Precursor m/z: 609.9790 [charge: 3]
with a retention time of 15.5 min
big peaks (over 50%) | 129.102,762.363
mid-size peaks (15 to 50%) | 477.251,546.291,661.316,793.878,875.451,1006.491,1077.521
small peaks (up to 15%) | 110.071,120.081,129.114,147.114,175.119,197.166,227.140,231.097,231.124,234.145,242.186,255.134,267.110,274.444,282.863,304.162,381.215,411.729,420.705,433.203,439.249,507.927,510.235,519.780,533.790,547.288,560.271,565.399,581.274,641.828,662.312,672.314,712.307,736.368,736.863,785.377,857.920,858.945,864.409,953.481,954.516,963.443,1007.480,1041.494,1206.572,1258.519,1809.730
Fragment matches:
- 175.119: y1 +R
- 304.162: y2 +E
- 433.203: y3 +E
- 546.291: y4 +L
- 661.316: y5 +D
- 762.363: y6 +T
- 875.451: y7 +I
- 1006.491: y8 +M
- 1077.521: y9 +A
- 1206.572: y10 +E
- 672.314: y11²⁺ +H
- 736.368: y12²⁺ +K
- 793.878: y13²⁺ +N(deam)
- 857.920: y14²⁺ +K
- 242.186: b2 +LK
- 411.729: b7²⁺
- 953.481: b8 +M
- 477.251: b8²⁺
- 533.790: b9²⁺ +I
- 641.828: b11²⁺ +TD
- 785.377: y13-NH3²⁺
- 267.110: internal-HE
- 510.235: internal-N(deam)KHE
- 110.071: immonium H
- 129.114: immonium R
- 736.863: y12²⁺+i
Candidate peptides:
1) LKN(deam)KHEAMITDLEER 0.98
Modifications: deamidation on N3
Monoisotopic mass: 1826.9196 Da
Mass error: -2.4 ppm
Share of listed intensity explained: 56%
Cleavages seen: 14 of 14
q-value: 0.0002
From protein: Myosin-9 (MYH9, P35579)
Protein positions: 1021-1035
Taxon: Homo sapiens
Measured neutral mass: 1826.915 Da

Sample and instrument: The sample originates from Homo sapiens. Sample conditions: material: cell lysate affinity pull-down. Enzyme used for proteolysis: trypsin. Instrument and fragmentation method: Q Exactive Plus, HCD.